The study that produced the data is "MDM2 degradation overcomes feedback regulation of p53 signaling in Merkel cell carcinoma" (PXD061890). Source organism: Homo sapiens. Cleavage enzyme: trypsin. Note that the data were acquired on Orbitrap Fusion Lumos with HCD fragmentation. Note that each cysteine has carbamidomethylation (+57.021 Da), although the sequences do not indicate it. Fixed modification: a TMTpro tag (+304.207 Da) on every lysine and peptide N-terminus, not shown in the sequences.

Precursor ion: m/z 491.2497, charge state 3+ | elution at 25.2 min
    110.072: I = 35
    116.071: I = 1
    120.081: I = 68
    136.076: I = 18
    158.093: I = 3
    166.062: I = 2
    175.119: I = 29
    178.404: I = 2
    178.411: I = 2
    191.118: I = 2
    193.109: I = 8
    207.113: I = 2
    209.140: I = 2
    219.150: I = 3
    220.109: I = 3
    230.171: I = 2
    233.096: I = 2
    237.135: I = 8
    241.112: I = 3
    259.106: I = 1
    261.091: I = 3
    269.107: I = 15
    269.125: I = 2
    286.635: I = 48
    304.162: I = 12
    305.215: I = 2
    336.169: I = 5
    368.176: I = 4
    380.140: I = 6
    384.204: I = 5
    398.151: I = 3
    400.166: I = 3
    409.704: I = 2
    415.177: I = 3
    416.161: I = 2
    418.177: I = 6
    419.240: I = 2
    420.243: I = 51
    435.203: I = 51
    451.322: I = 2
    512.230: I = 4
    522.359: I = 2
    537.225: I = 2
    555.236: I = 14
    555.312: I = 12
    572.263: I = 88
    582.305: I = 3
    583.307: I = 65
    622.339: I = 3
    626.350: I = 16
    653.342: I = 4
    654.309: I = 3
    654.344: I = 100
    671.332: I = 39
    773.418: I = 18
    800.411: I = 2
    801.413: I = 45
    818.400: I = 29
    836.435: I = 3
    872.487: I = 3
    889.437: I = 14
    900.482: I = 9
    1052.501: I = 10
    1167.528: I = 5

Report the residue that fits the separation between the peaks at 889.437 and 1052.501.
The peaks are 163.064 apart, matching tyrosine (Y) with residue mass 163.063.

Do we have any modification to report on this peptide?
No, none to report.

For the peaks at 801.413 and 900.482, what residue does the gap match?
That is a gap of 99.069, so it matches valine (V) (residue mass 99.068).

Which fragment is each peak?
y1 175.119, y2 304.162, y3 435.203, y4 572.263, y4^2 286.635, y5 671.332, y5^2 336.169, y6 818.400, y6^2 409.704, y7 889.437, y8 1052.501, b1 420.243, b2 583.307, b3 654.344, b4 801.413, b5 900.482, y1-NH3 158.093, y3-NH3 418.177, y4-NH3 555.236, y5-NH3 654.309, a2 555.312, a3 626.350, a4 773.418, a5 872.487, int VH-CO 209.140, int ME-CO 233.096, int VH 237.135, int HM-CO 241.112, int ME 261.091, int HM 269.107, int VHM 368.176, int HME-H2O 380.140, int FVH 384.204, int HME 398.151, immonium H 110.072, immonium F 120.081, immonium Y 136.076, whole tag 305.215

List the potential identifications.
#1 DYAFVHMER, probability 99%

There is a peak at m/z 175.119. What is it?
At m/z 175.119: y1, corresponding to the last residue (R), charge 1+.